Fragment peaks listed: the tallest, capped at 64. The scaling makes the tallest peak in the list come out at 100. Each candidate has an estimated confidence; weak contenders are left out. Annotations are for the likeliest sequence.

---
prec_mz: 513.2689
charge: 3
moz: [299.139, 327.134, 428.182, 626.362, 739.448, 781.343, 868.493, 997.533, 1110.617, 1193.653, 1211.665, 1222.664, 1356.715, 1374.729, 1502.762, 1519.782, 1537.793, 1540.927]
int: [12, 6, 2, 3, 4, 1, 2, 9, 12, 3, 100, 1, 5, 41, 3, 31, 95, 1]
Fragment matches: 626.362 (y4), 739.448 (y5), 868.493 (y6), 997.533 (y7), 1110.617 (y8), 1211.665 (y9), 1374.729 (y10), 327.134 (b2), 428.182 (b3), 1193.653 (y9-H2O), 1356.715 (y10-H2O), 781.343 (b6-H2O), 299.139 (a2), 1537.793 (prec)
Suggested sequence: YYTLEEIQK(hib)HK, probability 0.90
Modified residues: hydroxyisobutyrylation on K9 | Theoretical neutral mass: 1536.7824 Da | Precursor error: +1.6 ppm | Intensity explained: 89% | Protein match: Cytochrome b5 (Cyb5a, P56395) | Location: 11-21 | Taxon: Mus musculus | Neutral mass: 1536.785 Da | Stretches of unproven order: Q8-K11

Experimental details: Species: Mus musculus. Experimental condition: material: kidney. The protein sample was treated with trypsin for digestion. Note that the instrument was timsTOF Pro. Note that fragments of known charge are reported as if singly charged.